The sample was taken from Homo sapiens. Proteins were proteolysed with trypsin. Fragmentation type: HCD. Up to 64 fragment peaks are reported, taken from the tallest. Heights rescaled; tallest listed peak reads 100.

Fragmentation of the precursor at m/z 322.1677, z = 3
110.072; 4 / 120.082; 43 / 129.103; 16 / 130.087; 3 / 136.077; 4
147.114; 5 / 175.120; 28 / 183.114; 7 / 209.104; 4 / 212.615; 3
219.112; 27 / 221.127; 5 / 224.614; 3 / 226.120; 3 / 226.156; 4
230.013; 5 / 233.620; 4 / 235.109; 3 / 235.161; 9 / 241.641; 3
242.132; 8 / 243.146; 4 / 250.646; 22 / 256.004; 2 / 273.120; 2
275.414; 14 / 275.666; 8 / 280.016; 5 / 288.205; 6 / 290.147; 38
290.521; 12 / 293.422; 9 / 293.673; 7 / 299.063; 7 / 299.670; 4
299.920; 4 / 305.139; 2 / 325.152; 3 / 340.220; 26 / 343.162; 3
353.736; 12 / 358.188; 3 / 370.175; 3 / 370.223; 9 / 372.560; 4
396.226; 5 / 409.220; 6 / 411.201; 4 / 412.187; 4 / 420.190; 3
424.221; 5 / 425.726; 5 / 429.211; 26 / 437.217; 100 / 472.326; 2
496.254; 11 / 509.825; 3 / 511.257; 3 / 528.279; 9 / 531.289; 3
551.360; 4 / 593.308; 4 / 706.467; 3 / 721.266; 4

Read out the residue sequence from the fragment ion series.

The neutral mass calculated from the precursor m/z 322.1677 and charge 3+ is 963.481 Da.

With water plus a proton (19.018) as the starting point, the y ladder from the C-terminus reads:
y1 175.120: +156.102 = R
y2 290.147: +115.027 = D
y3 437.217: +147.070 = F
y 593.308: +156.091 = tentatively R, or G + V, order unknown
How far from the last y ion to MH+? 371.18 = unidentified residues

b series, N-terminal end first, starting from the mass of a proton (1.007):
b2 243.146: +242.139 = tentatively E + L/I, or K + N, order unknown
b 429.211: +186.065 = tentatively W, or A + D, or E + G, order unknown
b 528.279: +99.068 = V
What is left from the last b ion to MH+ less water: 418.20 = unidentified residues

Between the cleavages of b 243.146 and y 593.308, by the precursor mass: 129.04 = E
Between the cleavages of b 429.211 and y 593.308, by the precursor mass: 57.02 = G

These singly charged ions give only part of the sequence: (242.139 Da)EGVFDR.

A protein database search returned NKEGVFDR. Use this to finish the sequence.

Gap 242.139 -> NK (242.138)
Its calculated mass is 963.477 Da, and the precursor gives 963.481.

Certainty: almost certain
Marked peaks: {"y1 +R": 175.120, "y2 +D": 290.147, "y3 +F": 437.217, "y3^2+": 219.112, "y5 +GV": 593.308, "y7^2+ +KE": 425.726, "b2 +NK": 243.146, "b4 +EG": 429.211, "b5 +V": 528.279, "y2-NH3": 273.120, "y3-NH3": 420.190, "b2-NH3": 226.120, "b4-H2O": 411.201, "b4-NH3": 412.187, "b5-NH3": 511.257, "immonium F": 120.082}